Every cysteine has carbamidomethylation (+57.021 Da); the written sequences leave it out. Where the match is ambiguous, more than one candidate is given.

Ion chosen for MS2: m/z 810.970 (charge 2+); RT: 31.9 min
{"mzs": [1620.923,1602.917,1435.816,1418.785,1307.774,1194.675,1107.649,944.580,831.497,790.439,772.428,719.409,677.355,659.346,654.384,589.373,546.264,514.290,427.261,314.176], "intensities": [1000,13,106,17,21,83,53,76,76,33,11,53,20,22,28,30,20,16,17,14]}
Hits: {"AIELSYILESNIKK": "90%"}
Chemical formula: C74H125N17O23
Explained intensity: 89%
Bonds covered: 6 of 13
From protein: ATP synthase subunit alpha (atp1, A0A222AK68)
Species: Phytophthora nicotianae
Marked peaks: {"b3": 314.176, "b4": 427.261, "b5": 514.290, "y5": 589.373, "y11^2": 654.384, "b6-H2O": 659.346, "b6": 677.355, "b7-H2O": 772.428, "b7": 790.439, "y7": 831.497, "y8": 944.580, "y9": 1107.649, "y10": 1194.675, "y11": 1307.774, "y12-H2O": 1418.785, "precursor": 1620.923}

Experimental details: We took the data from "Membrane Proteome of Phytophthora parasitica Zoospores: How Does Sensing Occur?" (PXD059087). Sample origin: Phytophthora nicotianae. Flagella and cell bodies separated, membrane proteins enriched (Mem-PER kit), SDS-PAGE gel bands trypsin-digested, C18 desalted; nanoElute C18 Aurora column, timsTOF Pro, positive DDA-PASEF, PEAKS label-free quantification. Sample details: material: zoospore flagella membrane fraction; time: zoospore stage; medium: V8 liquid medium, then 2% water agar for 7 days, zoospores released in water; extract: membrane-enriched (Mem-PER), SDS-PAGE gel band in-gel tryptic digest. The digestion used trypsin. Measured on timsTOF Pro.